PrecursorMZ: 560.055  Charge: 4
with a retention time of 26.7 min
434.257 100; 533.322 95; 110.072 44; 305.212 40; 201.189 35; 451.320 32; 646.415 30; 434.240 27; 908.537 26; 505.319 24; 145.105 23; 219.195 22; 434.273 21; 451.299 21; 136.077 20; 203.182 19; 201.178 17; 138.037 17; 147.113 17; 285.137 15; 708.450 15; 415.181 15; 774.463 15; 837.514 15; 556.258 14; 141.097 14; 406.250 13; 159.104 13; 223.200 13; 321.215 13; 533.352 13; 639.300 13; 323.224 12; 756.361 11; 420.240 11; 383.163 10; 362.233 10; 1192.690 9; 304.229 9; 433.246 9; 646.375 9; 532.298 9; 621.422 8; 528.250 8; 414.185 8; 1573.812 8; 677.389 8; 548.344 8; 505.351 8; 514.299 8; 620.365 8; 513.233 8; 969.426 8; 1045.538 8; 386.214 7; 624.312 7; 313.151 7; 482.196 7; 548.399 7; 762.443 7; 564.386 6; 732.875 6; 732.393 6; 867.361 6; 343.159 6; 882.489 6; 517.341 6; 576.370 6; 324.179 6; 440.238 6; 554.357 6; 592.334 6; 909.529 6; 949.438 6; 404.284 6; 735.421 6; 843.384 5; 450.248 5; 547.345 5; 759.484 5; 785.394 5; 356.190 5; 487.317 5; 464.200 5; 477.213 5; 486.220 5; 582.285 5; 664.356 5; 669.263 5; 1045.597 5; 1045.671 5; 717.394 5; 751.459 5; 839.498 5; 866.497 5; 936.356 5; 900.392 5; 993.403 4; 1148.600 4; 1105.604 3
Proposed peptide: (itraq8)-EVLQAAEFHAESGLK(itraq8)
Match confidence: firm, 99%
PTMs: an iTRAQ 8-plex tag on the N-terminus and an iTRAQ 8-plex tag on K15 | Elemental formula: C86[13C]14H161N25[15N]2O30 | Calculated mass: 2236.2313 Da | Intensity explained: 40% | Backbone bonds with an ion: 12 of 14
Assigned peaks: H immonium (110.072); intact tag (305.212); a_1 (406.250); b_1 (434.257); y_1 (451.320); a_2 (505.319); y_7-H2O²⁺ (514.299); b_2 (533.322); y_2 (564.386); y_3 (621.422); b_3 (646.415); y_4 (708.450); y_11²⁺ (732.393); b_4 (774.463); y_5 (837.514); y_6 (908.537); y_6 M+1 (909.529); b_7 (1045.597); b_8 (1192.690); y_12-H2O (1573.812)

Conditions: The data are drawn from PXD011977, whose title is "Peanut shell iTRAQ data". This one is from Arachis hypogaea. Recorded for this sample: run type: fraction series; material: shell; extract: high-pH reversed-phase peptide fraction; itraq channels: mixed treatment conditions. The proteins underwent trypsin digestion. Acquired on TripleTOF 5600.